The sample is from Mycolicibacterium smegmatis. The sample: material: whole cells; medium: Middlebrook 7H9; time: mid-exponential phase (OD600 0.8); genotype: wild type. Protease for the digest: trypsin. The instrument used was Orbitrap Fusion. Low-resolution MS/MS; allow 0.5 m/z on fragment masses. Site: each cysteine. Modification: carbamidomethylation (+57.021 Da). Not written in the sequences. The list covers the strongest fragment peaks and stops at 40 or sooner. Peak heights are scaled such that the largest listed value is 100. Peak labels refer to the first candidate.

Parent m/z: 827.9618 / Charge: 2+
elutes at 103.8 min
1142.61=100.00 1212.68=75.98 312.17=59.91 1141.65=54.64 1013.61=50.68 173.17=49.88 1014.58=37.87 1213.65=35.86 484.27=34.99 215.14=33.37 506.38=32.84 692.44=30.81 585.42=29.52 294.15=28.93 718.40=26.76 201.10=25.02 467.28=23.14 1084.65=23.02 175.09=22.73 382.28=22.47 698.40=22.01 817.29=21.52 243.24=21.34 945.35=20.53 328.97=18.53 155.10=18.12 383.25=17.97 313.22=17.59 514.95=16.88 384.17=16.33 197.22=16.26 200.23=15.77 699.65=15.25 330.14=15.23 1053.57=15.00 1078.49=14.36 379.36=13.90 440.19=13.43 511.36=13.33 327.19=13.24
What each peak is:
ion	m/z
y1+ +R	175.09
y4+ +PVL	484.27
y5+ +T	585.42
y6+ +I	698.40
y8+ +WE	1013.61
y9+ +A	1084.65
y10+ +G	1141.65
y11+ +A	1212.68
b2+ +EL	243.24
b3+ +S	330.14
y4-NH3+	467.28
b3-H2O+	312.17
a2+	215.14
y8+ isotope	1014.58
y11+ isotope	1213.65
Sequences that fit:
1. ELSIAGAWEITPVLR (99%)
PTMs: none
Source protein: dTDP-4-dehydrorhamnose 3,5-epimerase (rmlC, A0QSK5)
Protein positions: 5-19
Taxon: Mycolicibacterium smegmatis
Precursor neutral mass: 1653.909 Da
Residues the ladder does not order: E1-L2, W8-E9, P12-L14